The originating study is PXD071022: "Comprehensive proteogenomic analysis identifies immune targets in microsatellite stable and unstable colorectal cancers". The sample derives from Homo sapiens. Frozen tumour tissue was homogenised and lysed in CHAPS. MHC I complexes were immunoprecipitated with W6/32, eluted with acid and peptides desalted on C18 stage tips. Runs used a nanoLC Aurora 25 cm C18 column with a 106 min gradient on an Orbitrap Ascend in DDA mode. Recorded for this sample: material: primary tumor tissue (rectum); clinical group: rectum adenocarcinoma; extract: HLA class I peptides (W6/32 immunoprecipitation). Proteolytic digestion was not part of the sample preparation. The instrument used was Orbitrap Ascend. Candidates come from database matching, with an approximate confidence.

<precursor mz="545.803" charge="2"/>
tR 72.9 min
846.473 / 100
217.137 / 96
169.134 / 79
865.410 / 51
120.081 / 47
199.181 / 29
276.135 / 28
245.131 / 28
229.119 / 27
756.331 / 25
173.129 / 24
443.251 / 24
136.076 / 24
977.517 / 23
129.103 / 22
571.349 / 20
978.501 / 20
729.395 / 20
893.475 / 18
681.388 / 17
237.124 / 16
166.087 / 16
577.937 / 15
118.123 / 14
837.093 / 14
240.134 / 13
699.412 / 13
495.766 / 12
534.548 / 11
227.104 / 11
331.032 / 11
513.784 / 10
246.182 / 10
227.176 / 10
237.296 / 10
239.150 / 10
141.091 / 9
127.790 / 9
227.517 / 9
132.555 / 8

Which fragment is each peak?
{"y4": 443.251, "y5 +K": 571.349, "y6 +Q": 699.412, "y7 +F": 846.473, "y8 +M": 977.517, "b2 +IM": 245.131, "y2-18": 229.119, "y6-18": 681.388, "a2": 217.137, "internal-FQ": 276.135, "immonium F": 120.081}

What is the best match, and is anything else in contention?
IMFQKPVEV, firm

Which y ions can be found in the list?
y4, y5, y6, y7 and y8.

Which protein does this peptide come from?
Acyl-coenzyme A thioesterase 9, mitochondrial (ACOT9, Q9Y305), residues 343 to 351.